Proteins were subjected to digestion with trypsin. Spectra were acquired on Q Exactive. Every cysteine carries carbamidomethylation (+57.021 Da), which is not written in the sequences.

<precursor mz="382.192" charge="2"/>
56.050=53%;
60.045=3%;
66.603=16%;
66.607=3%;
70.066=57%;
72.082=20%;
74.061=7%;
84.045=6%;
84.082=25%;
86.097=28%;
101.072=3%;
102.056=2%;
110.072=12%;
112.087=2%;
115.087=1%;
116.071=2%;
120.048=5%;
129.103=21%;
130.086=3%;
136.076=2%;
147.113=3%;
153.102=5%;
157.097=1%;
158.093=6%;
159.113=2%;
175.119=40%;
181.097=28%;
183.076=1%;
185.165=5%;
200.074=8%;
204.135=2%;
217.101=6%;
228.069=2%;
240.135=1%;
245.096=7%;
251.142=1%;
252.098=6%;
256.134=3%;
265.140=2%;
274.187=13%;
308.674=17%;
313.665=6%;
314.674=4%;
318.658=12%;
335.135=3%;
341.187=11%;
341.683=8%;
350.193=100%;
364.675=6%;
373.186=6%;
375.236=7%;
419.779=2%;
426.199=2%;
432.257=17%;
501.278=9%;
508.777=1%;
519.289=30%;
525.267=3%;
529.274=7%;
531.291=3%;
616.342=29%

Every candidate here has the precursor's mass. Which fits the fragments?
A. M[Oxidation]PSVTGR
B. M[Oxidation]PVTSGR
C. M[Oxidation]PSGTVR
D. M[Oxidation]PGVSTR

Answer: C

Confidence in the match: 0.99
Annotated peaks:
| m/z | ion |
|---|---|
| 350.193 | precursor-CH4SO^2 |
| 70.066 | immonium P |
| 175.119 | y1 |
| 519.289 | y5 |
| 616.342 | y6 |
| 181.097 | b2-CH4SO |
| 72.082 | immonium V |
| 432.257 | y4 |
| 308.674 | y6^2 |
| 274.187 | y2 |
| 501.278 | y5-H2O |
| 245.096 | b2 |
| 375.236 | y3 |
| 74.061 | immonium T |
| 158.093 | y1-NH3 |
| 373.186 | precursor-H2O^2 |
| 217.101 | a2 |
| 120.048 | a1 |
| 525.267 | b6-CH4SO |
| 60.045 | immonium S |
| 112.087 | immonium R-NH3 |
| 426.199 | b5-CH4SO |
| 251.142 | y5-H2O^2 |